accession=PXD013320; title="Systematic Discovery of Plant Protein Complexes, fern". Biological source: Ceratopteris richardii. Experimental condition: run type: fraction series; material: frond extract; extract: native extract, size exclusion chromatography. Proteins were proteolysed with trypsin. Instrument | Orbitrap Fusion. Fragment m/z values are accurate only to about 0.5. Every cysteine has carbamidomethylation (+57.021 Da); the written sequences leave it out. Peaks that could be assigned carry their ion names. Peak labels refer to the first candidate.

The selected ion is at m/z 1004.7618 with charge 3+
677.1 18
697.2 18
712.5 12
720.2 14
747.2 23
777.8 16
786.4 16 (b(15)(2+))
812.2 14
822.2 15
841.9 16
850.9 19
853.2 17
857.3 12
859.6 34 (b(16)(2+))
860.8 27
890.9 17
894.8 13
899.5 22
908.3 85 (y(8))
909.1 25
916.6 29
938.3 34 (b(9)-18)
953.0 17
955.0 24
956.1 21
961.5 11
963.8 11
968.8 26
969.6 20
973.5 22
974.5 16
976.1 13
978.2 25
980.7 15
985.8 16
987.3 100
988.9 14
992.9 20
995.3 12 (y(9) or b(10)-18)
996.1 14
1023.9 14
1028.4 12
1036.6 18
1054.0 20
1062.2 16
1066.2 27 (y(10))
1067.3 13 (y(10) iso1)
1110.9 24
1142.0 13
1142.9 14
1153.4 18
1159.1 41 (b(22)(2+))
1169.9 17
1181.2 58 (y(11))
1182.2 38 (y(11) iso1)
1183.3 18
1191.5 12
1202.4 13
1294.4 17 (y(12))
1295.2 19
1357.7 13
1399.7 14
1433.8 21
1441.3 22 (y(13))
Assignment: SETDSLHVSGQNDSNFIDASNVDNM[Oxidation]GDK
Estimated probability: 0.90
Close rivals: none close
Modified residues: oxidation on M25
Formula: C120H186N36O53S
Theoretical neutral mass: 3011.2687 Da
Bonds covered: 6 of 27
Source protein: Uncharacterized protein (KP509_17G048300, A0A8T2SY15)
Position in protein: 91-118
Species: Ceratopteris richardii
Residues the ladder does not order: S1-N15, A19-S20, N21-V22, D23-K28